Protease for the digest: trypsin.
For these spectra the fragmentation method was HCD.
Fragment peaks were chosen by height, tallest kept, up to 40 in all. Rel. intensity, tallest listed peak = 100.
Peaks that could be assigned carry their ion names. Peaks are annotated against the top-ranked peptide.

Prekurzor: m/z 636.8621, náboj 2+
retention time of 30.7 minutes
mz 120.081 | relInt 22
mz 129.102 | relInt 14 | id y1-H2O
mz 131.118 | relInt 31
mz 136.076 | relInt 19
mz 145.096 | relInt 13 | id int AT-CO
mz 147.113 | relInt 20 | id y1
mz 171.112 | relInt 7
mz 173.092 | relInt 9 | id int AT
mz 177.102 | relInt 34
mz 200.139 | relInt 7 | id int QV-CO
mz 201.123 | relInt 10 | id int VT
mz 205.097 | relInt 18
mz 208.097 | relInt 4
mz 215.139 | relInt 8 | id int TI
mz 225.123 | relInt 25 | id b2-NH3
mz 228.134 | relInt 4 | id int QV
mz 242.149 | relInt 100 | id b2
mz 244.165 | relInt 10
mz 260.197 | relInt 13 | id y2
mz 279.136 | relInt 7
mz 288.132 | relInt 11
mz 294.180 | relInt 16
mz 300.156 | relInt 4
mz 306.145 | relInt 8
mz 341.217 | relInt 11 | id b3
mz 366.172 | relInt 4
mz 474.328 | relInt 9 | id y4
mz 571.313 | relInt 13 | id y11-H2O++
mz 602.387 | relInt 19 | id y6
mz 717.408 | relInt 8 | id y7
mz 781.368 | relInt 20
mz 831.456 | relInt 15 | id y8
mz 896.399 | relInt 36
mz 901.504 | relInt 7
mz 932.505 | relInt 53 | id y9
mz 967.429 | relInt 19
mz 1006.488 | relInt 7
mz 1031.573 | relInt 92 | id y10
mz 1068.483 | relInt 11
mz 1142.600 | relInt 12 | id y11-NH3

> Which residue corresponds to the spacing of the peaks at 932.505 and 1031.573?
Spacing 99.068 -> valine (V), residue mass 99.068.

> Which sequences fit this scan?
IQVTNDGATILK [99%]

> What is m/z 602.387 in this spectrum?
The ion y6 gives the peak at m/z 602.387; it corresponds to the last 6 residues (GATILK), charge 1+.

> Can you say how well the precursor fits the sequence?
Computed m/z 636.8615, giving +0.9 ppm error.

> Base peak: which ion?
The peak at m/z 242.149 is assigned to b2, which represents the first 2 residues (IQ), charge 1+.